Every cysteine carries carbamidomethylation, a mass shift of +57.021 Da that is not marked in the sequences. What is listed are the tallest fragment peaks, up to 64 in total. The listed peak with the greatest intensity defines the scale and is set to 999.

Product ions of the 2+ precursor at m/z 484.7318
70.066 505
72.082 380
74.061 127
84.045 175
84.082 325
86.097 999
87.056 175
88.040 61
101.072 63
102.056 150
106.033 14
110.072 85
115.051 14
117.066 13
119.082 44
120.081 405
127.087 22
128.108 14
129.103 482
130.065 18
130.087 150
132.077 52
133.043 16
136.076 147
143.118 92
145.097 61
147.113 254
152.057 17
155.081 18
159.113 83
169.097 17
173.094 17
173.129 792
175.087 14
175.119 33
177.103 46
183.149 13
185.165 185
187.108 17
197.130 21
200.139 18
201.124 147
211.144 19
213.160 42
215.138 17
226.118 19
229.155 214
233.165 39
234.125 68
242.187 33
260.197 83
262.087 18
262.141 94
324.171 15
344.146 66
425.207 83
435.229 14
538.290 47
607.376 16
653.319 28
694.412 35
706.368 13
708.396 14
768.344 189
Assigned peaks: 147.113 is y_1 | 262.141 is y_2 | 425.207 is y_3 | 538.290 is y_4 | 653.319 is y_5 | 768.344 is y_6 | 201.124 is b_2 | 129.103 is y_1-H2O | 130.087 is y_1-NH3 | 173.129 is a_2 | 344.146 is int LDD | 84.082 is K-NH3 immonium | 86.097 is L/I immonium | 88.040 is D immonium | 136.076 is Y immonium
Sequences that fit: {"SLDDIYDK": "almost certain"}
PTMs: none | Precursor error: -0.8 ppm | Protein: Very-long-chain 3-oxoacyl-CoA reductase (Hsd17b12, O70503) | Residues: 110-117 | Taxon: Mus musculus | Order taken from the database: S1-L2

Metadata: Sample species: Mus musculus. The sample: strain: NOD; material: pancreatic islets. The digest was prepared with trypsin. Spectra were acquired on timsTOF. Fragment m/z values are singly charged equivalents where a charge could be assigned, and as recorded otherwise.